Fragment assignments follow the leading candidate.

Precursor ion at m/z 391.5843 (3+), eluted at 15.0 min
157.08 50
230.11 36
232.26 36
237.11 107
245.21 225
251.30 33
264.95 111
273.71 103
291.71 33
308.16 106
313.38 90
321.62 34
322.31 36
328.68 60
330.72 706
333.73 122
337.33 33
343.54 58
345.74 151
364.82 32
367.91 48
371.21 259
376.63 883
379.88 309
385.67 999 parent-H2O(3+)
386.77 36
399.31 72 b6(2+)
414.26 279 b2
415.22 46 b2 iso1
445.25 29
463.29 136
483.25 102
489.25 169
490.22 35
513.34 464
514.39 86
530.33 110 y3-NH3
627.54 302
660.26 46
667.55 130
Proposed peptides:
1) [TMT6plex]-SPIVGNK[TMT6plex], 0.70
2) [TMT6plex]-SPVIGNK[TMT6plex], 0.10
3) none of these, 0.20
The peaks leave doubt about the order of one residue pair.
Observed mass: 1171.731 Da

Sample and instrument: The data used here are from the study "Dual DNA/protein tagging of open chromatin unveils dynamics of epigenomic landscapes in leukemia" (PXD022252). The sample derives from Homo sapiens. The protein sample was treated with trypsin for digestion. Spectra were recorded on LTQ Orbitrap using CID fragmentation. Fragments were measured at unit resolution, so match them within 0.5 m/z.